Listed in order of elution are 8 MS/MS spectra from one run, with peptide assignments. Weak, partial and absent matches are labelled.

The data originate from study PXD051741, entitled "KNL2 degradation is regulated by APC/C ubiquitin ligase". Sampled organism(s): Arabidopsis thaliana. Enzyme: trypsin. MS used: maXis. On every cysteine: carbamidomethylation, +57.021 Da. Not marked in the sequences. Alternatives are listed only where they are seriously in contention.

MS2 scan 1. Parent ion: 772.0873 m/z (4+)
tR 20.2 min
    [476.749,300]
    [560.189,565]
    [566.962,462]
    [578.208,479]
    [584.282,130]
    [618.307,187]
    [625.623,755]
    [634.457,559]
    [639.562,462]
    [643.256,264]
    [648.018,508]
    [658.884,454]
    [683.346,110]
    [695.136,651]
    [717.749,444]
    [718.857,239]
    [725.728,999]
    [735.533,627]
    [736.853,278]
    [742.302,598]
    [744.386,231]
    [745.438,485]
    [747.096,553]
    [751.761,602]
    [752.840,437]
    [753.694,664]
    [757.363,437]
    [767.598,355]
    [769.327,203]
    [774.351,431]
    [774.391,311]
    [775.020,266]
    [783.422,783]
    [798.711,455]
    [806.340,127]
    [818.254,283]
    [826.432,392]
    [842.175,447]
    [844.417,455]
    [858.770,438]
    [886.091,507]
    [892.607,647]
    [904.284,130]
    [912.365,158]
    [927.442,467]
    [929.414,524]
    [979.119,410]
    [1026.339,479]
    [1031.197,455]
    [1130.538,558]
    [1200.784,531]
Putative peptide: unknown
Precursor neutral mass: 3084.320 Da

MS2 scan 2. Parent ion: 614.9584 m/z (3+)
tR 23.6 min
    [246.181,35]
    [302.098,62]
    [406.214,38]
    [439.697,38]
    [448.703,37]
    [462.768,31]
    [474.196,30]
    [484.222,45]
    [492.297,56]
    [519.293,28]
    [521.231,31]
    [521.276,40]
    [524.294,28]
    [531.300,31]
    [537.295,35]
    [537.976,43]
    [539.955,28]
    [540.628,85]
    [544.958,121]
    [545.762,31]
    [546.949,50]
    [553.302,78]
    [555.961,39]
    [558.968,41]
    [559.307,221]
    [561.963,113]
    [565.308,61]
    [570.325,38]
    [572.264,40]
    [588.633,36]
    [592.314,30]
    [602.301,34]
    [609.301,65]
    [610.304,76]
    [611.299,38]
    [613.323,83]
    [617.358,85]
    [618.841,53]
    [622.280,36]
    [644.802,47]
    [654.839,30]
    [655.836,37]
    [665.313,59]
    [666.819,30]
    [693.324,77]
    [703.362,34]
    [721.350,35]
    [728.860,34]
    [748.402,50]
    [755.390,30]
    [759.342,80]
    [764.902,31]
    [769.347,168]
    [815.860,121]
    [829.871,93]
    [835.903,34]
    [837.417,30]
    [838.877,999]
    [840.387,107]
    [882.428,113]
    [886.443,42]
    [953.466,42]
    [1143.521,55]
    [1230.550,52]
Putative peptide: IVDDAVSGGGNHESVCVK
Est. probability: 0.90
Not ruled out: none found
Precursor neutral mass: 1841.853 Da
Order taken from the database: I1-V2, D3-A5, G8-H12, S14-V15, V17-K18
Ion assignments: [(246.181, "y2"), (406.214, "y3"), (572.264, "y11(2+)"), (592.314, "y5"), (613.323, "b6"), (665.313, "y13(2+)"), (721.350, "y6"), (815.860, "y16(2+)"), (1143.521, "y11"), (1230.550, "y12")]

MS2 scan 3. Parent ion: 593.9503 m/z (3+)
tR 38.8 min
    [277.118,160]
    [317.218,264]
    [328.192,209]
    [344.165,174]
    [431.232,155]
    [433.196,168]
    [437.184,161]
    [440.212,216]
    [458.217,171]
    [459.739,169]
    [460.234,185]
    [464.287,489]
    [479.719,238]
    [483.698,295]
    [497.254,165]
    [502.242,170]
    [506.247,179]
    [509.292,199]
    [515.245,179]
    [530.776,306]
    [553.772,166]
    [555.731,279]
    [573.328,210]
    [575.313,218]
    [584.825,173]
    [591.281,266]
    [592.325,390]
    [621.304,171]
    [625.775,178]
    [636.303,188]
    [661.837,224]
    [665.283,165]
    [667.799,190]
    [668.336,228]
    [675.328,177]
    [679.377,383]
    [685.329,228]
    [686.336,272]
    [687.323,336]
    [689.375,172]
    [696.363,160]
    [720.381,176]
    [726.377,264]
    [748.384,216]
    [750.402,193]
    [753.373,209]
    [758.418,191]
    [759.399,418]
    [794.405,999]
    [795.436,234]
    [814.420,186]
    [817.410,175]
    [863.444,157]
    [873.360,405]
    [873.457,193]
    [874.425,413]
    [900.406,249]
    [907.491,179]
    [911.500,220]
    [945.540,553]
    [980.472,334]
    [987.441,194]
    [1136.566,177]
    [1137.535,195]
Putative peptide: GEDDKVNDLDSQFLGK
Est. probability: 0.90
Not ruled out: none found
Precursor neutral mass: 1778.829 Da
Order taken from the database: G1-V6, N7-D8, S11-Q12, L14-K16
Ion assignments: [(317.218, "y3"), (437.184, "b8(2+)"), (464.287, "y4"), (679.377, "y6"), (794.405, "y7"), (873.360, "b8"), (907.491, "y8"), (1136.566, "y10")]

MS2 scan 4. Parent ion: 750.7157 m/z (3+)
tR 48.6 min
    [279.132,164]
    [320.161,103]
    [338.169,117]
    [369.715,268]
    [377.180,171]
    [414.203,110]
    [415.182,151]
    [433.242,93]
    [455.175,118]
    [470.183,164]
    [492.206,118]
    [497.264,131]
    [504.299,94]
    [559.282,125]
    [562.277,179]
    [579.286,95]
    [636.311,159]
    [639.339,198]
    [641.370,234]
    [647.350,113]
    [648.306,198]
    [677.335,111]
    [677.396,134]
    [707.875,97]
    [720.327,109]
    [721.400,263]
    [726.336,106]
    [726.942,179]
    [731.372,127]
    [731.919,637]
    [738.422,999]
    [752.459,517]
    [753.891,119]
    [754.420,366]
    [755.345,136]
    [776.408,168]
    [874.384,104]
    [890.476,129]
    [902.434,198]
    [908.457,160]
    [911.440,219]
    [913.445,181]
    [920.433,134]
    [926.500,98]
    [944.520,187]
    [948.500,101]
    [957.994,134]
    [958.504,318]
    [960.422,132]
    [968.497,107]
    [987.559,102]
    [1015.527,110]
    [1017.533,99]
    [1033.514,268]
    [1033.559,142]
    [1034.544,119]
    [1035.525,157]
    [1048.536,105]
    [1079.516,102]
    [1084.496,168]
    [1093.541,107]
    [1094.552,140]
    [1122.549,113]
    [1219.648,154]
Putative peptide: VGYLEQTEIYQSTPPGLQAR
Est. probability: 0.90
Not ruled out: none found
Precursor neutral mass: 2249.125 Da
Order taken from the database: V1-Y3, E5-E8, Y10-Q11, S12-T13, P15-R20
Ion assignments: [(320.161, "b3"), (369.715, "y7(2+)"), (433.242, "b4"), (641.370, "y6"), (721.400, "y7-17"), (738.422, "y7"), (920.433, "b8"), (926.500, "y9"), (1033.514, "b9")]

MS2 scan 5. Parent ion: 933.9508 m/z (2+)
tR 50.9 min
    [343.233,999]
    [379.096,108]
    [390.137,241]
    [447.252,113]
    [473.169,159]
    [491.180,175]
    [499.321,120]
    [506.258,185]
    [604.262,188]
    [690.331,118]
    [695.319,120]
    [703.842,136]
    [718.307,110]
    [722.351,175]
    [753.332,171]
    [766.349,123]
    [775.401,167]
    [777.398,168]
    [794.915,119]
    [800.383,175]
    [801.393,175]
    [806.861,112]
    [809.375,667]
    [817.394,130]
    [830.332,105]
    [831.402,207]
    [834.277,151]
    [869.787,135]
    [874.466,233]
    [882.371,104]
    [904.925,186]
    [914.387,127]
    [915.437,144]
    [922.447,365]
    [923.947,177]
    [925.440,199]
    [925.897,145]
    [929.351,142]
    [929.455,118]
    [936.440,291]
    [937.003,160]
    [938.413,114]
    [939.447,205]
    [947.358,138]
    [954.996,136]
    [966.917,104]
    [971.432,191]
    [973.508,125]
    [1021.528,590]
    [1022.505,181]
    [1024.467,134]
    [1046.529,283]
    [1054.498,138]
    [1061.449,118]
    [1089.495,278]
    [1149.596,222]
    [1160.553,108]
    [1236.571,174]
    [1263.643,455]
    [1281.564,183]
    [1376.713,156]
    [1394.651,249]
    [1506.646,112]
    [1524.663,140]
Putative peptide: MEETLNQFVM[Oxidation]EGVPVK
Est. probability: 0.99
Not ruled out: none found
Precursor neutral mass: 1865.887 Da
Order taken from the database: M1-E3, M10-E11, G12-V13, P14-K16
Ion assignments: [(343.233, "y3"), (390.137, "b3"), (473.169, "b4-18"), (491.180, "b4"), (499.321, "y5"), (604.262, "b5"), (718.307, "b6"), (775.401, "y7"), (874.466, "y8"), (925.440, "precursor-17(2+)"), (1021.528, "y9"), (1149.596, "y10"), (1263.643, "y11"), (1376.713, "y12"), (1506.646, "b13-18"), (1524.663, "b13")]

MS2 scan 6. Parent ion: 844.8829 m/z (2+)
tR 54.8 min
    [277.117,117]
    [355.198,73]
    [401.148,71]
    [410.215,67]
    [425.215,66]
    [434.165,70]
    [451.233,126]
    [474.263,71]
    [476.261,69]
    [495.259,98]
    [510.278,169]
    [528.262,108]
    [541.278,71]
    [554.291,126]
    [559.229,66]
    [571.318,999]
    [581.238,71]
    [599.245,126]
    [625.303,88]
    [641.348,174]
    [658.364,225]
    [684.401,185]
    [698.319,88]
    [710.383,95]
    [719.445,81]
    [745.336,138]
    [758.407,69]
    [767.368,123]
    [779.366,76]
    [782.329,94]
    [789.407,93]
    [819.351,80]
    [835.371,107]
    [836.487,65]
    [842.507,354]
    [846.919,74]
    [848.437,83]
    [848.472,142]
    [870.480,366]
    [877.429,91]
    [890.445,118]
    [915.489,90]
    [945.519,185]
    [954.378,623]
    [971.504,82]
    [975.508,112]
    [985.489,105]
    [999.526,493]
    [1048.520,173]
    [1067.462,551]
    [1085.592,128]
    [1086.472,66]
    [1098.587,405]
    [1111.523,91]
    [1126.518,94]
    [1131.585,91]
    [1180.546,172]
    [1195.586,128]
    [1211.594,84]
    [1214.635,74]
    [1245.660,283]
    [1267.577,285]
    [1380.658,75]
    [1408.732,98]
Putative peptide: QSMM[Oxidation]FSATMPSWIR
Est. probability: 0.75
Not ruled out: QSM[Oxidation]MFSATMPSWIR [0.15]
Precursor neutral mass: 1687.751 Da
Ion assignments for the leading candidate: [(658.364, "y5"), (789.407, "y6"), (890.445, "y7"), (1048.520, "y9"), (1195.586, "y10")]

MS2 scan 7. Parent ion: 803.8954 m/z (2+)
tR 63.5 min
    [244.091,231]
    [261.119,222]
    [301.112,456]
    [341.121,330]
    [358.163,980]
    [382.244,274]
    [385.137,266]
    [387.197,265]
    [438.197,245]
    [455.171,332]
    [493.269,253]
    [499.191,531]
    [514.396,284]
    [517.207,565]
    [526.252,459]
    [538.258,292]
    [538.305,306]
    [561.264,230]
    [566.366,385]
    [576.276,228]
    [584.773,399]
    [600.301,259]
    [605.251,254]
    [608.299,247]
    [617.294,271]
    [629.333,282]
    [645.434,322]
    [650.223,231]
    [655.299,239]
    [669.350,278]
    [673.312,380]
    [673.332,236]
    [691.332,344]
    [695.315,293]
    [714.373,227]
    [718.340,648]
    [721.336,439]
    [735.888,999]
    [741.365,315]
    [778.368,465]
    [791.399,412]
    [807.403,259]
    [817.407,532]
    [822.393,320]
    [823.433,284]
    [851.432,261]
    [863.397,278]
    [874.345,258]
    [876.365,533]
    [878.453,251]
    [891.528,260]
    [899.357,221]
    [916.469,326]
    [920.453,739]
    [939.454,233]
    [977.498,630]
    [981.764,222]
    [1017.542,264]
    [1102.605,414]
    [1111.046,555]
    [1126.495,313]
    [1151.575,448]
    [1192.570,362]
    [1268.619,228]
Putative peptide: not identified
Precursor neutral mass: 1605.776 Da

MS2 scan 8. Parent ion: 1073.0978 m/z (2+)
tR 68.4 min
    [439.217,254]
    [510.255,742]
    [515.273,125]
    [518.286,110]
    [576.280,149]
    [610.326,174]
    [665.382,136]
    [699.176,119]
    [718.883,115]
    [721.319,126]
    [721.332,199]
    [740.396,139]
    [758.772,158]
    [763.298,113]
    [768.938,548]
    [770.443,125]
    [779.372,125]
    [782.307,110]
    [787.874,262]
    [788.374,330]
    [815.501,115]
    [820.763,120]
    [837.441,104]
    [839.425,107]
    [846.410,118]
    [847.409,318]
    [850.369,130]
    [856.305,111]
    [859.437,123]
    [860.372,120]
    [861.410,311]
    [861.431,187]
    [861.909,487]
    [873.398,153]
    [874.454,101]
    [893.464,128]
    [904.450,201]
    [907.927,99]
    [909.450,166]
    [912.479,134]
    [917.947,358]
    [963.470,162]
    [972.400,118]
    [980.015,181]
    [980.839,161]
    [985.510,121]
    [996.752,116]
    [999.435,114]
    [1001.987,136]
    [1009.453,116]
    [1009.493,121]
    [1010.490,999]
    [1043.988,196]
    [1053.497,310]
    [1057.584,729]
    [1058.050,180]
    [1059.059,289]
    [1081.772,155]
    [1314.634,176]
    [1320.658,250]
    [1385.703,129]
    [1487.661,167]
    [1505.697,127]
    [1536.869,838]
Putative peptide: [Gln->pyro-Glu]-QVVEAVPLQNQAAAQILLEK
Est. probability: 0.60
Not ruled out: something else [0.40]
Precursor neutral mass: 2144.181 Da
Ion assignments: [(439.217, "b4"), (510.255, "b5"), (768.938, "y14(2+)"), (1385.703, "b14-17"), (1536.869, "y14")]